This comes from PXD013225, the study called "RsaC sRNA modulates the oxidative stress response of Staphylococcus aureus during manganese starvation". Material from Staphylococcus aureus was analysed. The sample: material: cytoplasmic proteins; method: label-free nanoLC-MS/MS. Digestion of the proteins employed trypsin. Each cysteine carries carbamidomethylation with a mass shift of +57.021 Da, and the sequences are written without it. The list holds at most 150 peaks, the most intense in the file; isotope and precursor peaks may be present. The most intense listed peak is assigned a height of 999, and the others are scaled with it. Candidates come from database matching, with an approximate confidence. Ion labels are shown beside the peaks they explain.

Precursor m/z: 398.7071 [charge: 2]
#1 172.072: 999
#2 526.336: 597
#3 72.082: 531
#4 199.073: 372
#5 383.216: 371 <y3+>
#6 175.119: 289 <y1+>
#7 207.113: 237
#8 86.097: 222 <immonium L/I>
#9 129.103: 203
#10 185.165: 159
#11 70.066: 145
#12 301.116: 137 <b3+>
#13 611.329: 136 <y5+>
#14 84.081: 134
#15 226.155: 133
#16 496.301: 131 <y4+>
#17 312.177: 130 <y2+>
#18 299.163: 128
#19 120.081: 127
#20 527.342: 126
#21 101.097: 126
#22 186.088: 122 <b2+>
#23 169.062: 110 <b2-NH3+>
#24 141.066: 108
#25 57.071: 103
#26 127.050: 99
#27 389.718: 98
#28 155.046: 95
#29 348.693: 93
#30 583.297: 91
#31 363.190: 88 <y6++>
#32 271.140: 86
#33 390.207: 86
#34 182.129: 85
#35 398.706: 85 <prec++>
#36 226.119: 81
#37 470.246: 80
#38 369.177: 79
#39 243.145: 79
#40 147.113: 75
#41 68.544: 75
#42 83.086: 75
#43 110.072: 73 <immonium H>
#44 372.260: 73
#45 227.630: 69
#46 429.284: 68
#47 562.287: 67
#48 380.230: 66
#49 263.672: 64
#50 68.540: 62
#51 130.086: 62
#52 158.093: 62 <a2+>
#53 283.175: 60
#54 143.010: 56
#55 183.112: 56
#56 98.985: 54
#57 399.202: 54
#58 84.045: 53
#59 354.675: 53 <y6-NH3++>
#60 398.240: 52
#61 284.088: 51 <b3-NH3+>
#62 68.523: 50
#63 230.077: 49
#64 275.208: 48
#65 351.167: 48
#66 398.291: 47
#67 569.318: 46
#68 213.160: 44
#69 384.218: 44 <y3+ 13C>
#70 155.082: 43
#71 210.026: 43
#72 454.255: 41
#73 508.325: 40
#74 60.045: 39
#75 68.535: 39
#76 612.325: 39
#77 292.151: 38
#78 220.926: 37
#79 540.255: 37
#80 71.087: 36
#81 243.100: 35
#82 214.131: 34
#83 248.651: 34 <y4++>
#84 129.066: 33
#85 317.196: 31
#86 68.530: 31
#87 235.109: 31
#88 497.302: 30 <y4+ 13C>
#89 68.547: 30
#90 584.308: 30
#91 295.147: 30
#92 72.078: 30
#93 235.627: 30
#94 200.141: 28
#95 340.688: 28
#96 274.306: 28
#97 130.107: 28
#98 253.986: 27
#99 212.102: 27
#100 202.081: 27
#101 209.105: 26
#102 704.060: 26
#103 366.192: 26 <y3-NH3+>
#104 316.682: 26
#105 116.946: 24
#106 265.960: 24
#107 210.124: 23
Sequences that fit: {"ANDLAHR": 0.99}
Modifications: none | Molecular formula: C32H53N13O11 | Explained intensity: 22% | Backbone bonds with an ion: 6 of 6 | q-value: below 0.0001 | Neutral mass: 795.400 Da | Residues whose order the peaks leave open: none
Probably co-isolated: GNVPGPKK, 2+, precursor 398.74. Ions: 147.113: y1+, 172.072: b2+, 271.140: b3+, 275.208: y2+, 372.260: y3+, 429.284: y4+, 526.336: y5+